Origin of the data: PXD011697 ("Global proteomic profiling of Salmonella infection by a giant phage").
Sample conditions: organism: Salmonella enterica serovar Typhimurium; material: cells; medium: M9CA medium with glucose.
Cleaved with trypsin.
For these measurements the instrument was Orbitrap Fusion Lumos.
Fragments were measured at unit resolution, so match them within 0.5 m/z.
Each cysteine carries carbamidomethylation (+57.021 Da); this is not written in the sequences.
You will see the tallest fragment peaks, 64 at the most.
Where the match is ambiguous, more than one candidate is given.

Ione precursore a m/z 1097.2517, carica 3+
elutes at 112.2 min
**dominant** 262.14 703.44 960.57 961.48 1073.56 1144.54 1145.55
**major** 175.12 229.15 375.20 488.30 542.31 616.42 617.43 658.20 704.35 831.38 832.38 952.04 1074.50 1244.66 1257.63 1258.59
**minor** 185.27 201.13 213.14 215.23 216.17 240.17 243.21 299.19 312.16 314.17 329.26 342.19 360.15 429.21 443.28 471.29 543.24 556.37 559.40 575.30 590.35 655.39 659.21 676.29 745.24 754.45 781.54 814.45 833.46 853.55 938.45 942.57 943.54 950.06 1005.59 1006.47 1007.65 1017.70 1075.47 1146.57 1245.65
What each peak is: 175.12 y1, 262.14 y2, 375.20 y3, 488.30 y4, 559.40 y5, 616.42 y6, 703.44 y7, 831.38 y8, 1073.56 y10, 1144.54 y11, 1257.63 y12, 229.15 b2, 342.19 b3, 471.29 b4, 542.31 b5, 655.39 b6, 754.45 b7, 1005.59 b9, 1244.66 b12, 814.45 y8-NH3, 201.13 a2, 314.17 a3, 443.28 a4, 960.57 y9 or b18(2+), 543.24 b5 iso1, 617.43 y6 iso1, 704.35 y7 iso1, 832.38 y8 iso1, 1074.50 y10 iso1, 1245.65 b12 iso1, 1258.59 y12 iso1
First choice: VEIEAIVNHPAAPDFTNTLLALEQSGALLSR (very high)
Modifications: none | Monoisotopic mass: 3288.7354 Da | Explained intensity: 64% | Bond coverage: 19 of 30 | Order taken from the database: V1-E2, N8-H9, P10-A12, P13-L19, L22-E23